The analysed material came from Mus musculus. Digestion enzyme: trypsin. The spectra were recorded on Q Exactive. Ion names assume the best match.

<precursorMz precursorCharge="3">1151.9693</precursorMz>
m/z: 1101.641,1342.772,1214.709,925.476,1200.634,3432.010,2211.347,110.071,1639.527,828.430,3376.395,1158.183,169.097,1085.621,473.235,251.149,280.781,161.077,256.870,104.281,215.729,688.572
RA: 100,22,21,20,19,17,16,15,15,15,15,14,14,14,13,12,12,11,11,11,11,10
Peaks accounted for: 1101.641 = y11+; 1214.709 = y12+ +I; 1342.772 = y13+ +Q; 251.149 = b2+ +HI; 1200.634 = b10+; 828.430 = b15++; 169.097 = int. PA; 110.071 = H immonium
Best match: HIFPVTFPFNPSSLALETIQIPASLGLGFIAR [possible, 60%]
Measured neutral mass: 3452.886 Da